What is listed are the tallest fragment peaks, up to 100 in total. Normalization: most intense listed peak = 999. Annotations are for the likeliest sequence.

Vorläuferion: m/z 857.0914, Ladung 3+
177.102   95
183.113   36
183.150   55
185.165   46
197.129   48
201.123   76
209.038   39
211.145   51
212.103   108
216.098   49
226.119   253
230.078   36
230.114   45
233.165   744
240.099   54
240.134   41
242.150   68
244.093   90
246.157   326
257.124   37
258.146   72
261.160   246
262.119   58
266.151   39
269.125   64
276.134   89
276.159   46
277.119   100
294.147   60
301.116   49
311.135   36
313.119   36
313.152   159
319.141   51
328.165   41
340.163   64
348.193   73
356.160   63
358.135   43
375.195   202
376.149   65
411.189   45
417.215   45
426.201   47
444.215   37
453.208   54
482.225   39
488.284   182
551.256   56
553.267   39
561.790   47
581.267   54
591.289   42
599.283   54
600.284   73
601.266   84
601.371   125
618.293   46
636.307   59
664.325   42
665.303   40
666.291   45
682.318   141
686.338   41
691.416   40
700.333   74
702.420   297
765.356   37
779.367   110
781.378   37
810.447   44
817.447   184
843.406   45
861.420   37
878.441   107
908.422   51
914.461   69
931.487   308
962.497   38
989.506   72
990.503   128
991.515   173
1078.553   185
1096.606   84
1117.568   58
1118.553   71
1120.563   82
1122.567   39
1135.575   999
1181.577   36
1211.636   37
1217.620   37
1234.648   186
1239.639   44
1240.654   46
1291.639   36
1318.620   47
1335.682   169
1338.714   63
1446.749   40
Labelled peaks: y2 at 246.157 | y3 at 375.195 | y4 at 488.284 | y5 at 601.371 | y6 at 702.420 | y7 at 817.447 | y8 at 931.487 | y9 at 1078.553 | y10 at 1135.575 | y11 at 1234.648 | y12 at 1335.682 | b2 at 261.160 | b3 at 348.193 | b6 at 636.307 | b8 at 861.420 | y8-17 at 914.461 | y10-18 at 1117.568 | y10-17 at 1118.553 | y11-17 at 1217.620 | y13-17 at 1446.749 | b4-18 at 417.215 | b6-18 at 618.293 | b8-18 at 843.406 | a2 at 233.165 | int. IS-18 at 183.113 | int. IS at 201.123 | int. NP at 212.103 | int. QS at 216.098 | int. PQ at 226.119 | int. ND at 230.078 | int. TQ at 230.114 | int. TVG-18 at 240.134 | int. TVG at 258.146 | int. FN at 262.119 | int. PQS at 313.152 | int. GFN at 319.141 | int. NPQ at 340.163 | int. SSSN at 376.149 | int. PQSGTQ at 599.283
Suggested sequence: FISSSNPQSGTQTVGFNDTLIEAR
Conf.: very high
PTMs: none; Mass error: +2.6 ppm; Intensity explained: 62%; Backbone bonds with an ion: 15 of 23; Source protein: Putative Outer membrane efflux protein (NITMOv2_4293, A0A0K2GI97); Precursor neutral mass: 2568.252 Da

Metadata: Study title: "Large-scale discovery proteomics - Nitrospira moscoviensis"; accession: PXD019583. The sample derives from Nitrospira moscoviensis. Conditions of this sample: strain: M-1; genome: NZ_CP011801.1; material: cells; medium: NOB mineral salts medium with nitrite; setting: membrane bioreactor, steady state; extract: membrane protein fraction (DDM solubilised). The peptides result from digestion with trypsin. Data acquired on Q Exactive.